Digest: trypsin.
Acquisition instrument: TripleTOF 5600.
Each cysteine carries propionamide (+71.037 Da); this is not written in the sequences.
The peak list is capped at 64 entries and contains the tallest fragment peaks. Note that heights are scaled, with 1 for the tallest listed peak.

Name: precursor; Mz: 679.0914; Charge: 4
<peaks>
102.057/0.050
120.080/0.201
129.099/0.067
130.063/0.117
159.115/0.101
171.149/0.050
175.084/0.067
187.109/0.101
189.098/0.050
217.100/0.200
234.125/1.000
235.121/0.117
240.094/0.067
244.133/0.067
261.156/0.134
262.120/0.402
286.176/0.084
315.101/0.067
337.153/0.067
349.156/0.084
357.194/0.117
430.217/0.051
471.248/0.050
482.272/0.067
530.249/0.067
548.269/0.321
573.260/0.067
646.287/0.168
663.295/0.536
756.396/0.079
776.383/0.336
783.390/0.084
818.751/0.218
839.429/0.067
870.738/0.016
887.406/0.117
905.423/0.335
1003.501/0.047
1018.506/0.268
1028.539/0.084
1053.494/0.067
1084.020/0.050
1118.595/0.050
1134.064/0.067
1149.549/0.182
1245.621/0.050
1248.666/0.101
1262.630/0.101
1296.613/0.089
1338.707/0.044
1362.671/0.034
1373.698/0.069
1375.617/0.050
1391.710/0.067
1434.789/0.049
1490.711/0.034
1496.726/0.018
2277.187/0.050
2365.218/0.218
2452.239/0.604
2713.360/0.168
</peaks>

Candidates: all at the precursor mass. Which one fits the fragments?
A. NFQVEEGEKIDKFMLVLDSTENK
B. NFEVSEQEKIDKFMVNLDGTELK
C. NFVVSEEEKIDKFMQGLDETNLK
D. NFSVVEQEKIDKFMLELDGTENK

D.

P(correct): 0.99
Peaks accounted for: 102.057 -> immonium E, 120.080 -> immonium F, 159.115 -> int. SV-CO, 187.109 -> int. SV, 234.125 -> a2, 244.133 -> y2-NH3, 261.156 -> y2, 262.120 -> b2, 286.176 -> int. SVV, 349.156 -> b3, 471.248 -> int. LELD, 548.269 -> y5, 663.295 -> y6, 776.383 -> y7, 839.429 -> b14-H2O++, 887.406 -> y8-H2O, 905.423 -> y8, 1018.506 -> y9, 1149.549 -> y10, 1296.613 -> y11, 2365.218 -> y20, 2452.239 -> y21, 2713.360 -> prec